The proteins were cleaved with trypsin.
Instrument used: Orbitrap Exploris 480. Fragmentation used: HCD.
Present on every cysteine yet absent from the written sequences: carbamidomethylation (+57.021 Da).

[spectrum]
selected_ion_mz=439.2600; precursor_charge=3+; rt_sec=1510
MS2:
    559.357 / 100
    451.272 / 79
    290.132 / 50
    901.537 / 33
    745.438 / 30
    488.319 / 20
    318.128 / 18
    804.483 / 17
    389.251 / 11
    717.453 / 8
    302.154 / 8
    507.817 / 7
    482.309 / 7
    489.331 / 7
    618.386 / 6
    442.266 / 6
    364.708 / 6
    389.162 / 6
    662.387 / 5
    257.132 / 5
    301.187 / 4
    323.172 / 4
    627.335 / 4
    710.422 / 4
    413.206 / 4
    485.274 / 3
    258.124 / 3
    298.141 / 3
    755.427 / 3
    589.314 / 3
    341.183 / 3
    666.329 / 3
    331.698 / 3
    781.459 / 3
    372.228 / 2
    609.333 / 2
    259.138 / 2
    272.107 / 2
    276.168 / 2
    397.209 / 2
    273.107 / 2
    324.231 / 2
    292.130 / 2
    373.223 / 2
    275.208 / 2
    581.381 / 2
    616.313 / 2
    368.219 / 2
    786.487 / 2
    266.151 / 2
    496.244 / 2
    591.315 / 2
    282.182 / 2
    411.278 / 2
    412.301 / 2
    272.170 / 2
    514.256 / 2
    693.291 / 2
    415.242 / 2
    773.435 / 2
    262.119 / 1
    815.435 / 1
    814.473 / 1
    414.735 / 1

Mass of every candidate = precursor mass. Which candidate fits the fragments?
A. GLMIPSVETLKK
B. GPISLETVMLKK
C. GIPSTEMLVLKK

Candidate A, GLMIPSVETLKK.

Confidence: confident
Interpreted peaks: 275.208 y2, 302.154 b3, 413.206 int. PSVE, 415.242 b4, 442.266 y8-H2O++, 451.272 y8++, 507.817 y9++, 618.386 y5, 627.335 int. PSVETL, 717.453 y6, 804.483 y7, 901.537 y8